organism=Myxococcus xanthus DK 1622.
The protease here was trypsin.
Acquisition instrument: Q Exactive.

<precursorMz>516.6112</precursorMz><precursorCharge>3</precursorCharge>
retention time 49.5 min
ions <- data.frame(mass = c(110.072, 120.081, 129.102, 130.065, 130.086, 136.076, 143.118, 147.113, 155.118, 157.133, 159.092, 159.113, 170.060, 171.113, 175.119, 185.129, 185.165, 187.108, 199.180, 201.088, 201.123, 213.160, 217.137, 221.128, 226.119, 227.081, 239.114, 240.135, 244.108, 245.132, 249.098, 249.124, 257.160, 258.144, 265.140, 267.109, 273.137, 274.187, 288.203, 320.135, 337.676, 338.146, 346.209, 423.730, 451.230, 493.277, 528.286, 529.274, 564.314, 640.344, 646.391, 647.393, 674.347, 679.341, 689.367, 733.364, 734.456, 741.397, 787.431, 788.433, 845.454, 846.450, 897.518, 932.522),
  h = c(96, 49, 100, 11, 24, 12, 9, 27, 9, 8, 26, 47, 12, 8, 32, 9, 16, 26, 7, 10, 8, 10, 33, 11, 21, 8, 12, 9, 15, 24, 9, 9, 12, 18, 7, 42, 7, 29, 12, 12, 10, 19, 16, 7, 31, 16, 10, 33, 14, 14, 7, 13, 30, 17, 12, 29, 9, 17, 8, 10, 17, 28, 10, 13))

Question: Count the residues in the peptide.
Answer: Number of residues: 13.

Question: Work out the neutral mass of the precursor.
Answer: 1546.812 Da, calculated as (m/z − 1.00728) × 3.

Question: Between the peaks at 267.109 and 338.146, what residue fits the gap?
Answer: The interval measures 71.037 and matches alanine (A), residue mass 71.037.

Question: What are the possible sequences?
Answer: HEALLDKTFFAQK
Certainty: confident
Lower-ranked matches: -

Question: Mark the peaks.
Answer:
  110.07 H immonium
  120.08 F immonium
  129.10 y1-H2O
  130.09 y1-NH3
  147.11 y1
  226.12 b4++
  239.11 a2
  249.10 b2-H2O
  257.16 y2-H2O
  258.14 y2-NH3
  267.11 b2
  320.14 b3-H2O
  338.15 b3
  346.21 y3
  451.23 b4
  493.28 y4
  564.31 b5
  640.34 y5
  679.34 b6
  741.40 y6

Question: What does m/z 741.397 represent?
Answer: Ion: y6. m/z: 741.397. Corresponds to the last 6 residues (TFFAQK), charge 1+.

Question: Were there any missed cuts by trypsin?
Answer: The missed-cleavage count is 1, with no cut after K7.

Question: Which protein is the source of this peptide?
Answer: Dipeptidyl-peptidase (MXAN_3774, Q1D5W7), residues 333 to 345.